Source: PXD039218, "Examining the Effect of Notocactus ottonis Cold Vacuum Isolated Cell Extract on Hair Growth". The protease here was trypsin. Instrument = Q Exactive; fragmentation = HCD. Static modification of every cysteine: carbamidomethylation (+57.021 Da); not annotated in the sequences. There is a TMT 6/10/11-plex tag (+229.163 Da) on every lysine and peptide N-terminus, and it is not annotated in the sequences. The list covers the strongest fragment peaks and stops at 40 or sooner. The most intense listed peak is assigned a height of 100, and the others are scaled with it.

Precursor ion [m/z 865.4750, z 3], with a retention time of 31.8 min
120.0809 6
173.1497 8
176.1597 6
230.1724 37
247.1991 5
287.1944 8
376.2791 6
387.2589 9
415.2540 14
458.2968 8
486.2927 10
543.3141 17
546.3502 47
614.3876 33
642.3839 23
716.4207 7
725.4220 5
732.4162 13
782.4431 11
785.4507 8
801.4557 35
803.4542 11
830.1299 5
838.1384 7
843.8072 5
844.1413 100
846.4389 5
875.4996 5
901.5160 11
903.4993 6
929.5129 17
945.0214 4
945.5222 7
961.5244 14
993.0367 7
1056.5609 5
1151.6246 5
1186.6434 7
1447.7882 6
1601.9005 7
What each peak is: 376.2791 is y1; 546.3502 is y3; 732.4162 is y5; 803.4542 is y6; 961.5244 is y8; 716.4207 is y10^2; 1601.9005 is y12; 801.4557 is y12^2; 903.4993 is y14^2; 287.1944 is b1; 415.2540 is b2; 486.2927 is b3; 543.3141 is b4; 642.3839 is b5; 846.4389 is b7; 785.4507 is y6-H2O; 725.4220 is b6-CH4SO; 782.4431 is b7-CH4SO; 929.5129 is b8-CH4SO; 387.2589 is a2; 458.2968 is a3; 614.3876 is a5; 844.1413 is precursor-CH4SO^3; 120.0809 is immonium F; 230.1724 is intact tag
Interpretation: GQAGVM[+15.9949]GFP[+15.9949]GP[+15.9949]KGTAGEP[+15.9949]GK (confidence 75%) or something else (confidence 25%)
Precursor neutral mass: 2593.403 Da